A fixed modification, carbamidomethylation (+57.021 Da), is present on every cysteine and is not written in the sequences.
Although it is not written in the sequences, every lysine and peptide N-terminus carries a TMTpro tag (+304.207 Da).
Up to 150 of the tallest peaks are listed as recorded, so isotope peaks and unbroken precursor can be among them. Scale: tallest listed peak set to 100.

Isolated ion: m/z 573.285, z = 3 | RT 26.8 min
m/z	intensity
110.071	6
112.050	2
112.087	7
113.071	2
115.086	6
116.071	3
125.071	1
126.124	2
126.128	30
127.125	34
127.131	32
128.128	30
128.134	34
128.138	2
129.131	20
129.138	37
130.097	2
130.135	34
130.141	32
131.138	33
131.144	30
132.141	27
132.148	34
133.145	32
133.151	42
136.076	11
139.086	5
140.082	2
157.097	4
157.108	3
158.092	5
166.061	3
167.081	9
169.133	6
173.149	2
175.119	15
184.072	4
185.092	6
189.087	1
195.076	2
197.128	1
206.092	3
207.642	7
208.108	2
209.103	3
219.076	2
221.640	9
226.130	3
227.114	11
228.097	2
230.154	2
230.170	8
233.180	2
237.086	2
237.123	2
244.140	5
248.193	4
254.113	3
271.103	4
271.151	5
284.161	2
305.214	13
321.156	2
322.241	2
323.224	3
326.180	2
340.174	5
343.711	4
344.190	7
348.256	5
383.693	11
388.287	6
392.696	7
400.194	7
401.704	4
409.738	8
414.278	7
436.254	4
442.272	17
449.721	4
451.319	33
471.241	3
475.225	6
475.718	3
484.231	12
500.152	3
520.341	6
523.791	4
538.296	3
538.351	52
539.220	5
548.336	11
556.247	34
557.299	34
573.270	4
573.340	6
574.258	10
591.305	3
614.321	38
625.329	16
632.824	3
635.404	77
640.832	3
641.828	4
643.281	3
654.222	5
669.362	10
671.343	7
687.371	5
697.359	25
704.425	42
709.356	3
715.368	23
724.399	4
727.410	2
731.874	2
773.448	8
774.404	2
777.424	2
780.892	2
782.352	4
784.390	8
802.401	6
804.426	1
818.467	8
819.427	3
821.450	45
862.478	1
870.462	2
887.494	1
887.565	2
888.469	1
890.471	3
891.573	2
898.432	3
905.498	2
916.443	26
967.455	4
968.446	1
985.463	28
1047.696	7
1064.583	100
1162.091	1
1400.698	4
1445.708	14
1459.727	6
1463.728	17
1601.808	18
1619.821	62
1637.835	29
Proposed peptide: HDGTS(ph)NSPSK (toss-up, 55%) or HDGTSNS(ph)PSK (toss-up, 45%)
From protein: Zinc finger protein 800 (Zfp800, A0A0G2JY61); Measured neutral mass: 1716.833 Da
Explained peaks under the best match:
mz,ion
451.32,y1
538.35,y2
635.40,y3
442.27,b1
221.64,b1(2+)
557.30,b2
614.32,b3
715.37,b4
520.34,y2-H2O
704.43,y4-H2O
818.47,y5-H2O
409.74,y5-H2O(2+)
905.50,y6-H3PO4
697.36,b4-H2O
784.39,b5-H3PO4
392.70,b5-H3PO4(2+)
898.43,b6-H3PO4
449.72,b6-H3PO4(2+)
985.46,b7-H3PO4
414.28,a1
687.37,a4
110.07,imm H
305.21,cleaved tag
126.12,reporter ion
126.13,reporter ion
127.13,reporter ion
127.13,reporter ion
128.13,reporter ion
128.13,reporter ion
128.14,reporter ion
129.13,reporter ion
129.14,reporter ion
130.14,reporter ion
130.14,reporter ion
131.14,reporter ion
131.14,reporter ion
132.14,reporter ion
132.15,reporter ion
133.15,reporter ion
133.15,reporter ion

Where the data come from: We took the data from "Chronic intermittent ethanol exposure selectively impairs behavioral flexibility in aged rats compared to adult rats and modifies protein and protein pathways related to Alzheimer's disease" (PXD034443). This sample is of Rattus norvegicus origin. Recorded for this sample: material: hippocampus; time: aged (70 weeks old at start); extract: phosphopeptide enrichment; tmt mix: ethanol gavage and water gavage rats; fraction: 4. Digestion of the proteins employed trypsin. Source instrument: Q Exactive HF.